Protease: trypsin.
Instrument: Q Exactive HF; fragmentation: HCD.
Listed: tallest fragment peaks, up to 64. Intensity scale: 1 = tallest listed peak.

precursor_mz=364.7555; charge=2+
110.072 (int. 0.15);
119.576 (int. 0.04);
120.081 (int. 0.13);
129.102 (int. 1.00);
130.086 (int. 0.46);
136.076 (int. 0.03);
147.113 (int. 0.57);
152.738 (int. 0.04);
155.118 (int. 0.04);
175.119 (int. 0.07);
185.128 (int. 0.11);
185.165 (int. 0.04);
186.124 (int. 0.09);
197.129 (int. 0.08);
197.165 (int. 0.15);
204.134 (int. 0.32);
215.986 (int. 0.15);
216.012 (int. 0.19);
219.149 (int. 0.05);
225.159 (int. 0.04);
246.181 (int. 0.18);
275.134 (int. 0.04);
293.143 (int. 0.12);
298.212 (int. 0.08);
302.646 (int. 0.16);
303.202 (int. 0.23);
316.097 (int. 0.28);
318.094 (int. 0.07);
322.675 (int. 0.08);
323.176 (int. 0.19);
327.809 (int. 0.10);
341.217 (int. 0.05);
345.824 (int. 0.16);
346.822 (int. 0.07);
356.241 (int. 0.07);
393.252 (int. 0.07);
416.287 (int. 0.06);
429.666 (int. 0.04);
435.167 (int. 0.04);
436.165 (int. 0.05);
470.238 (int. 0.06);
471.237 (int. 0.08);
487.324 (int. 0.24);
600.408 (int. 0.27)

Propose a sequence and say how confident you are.
KLAIVGK
Match probability: 99%

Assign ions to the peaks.
- y1-H2O, 129.102
- y1-NH3, 130.086
- y1, 147.113
- y2-H2O, 186.124
- y2, 204.134
- b2-NH3, 225.159
- internal LAI, 298.212
- y3, 303.202
- internal AIVG, 341.217
- prec-NH3^2, 356.241
- y4, 416.287
- y5, 487.324
- y6, 600.408

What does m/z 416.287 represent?
The signal at m/z 416.287 is annotated y4: the last 4 residues (IVGK), charge 1+.

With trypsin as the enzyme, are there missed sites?
1, C-terminal to K1.

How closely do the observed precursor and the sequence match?
From the calculated m/z, 364.7551, an error of +1.1 ppm follows.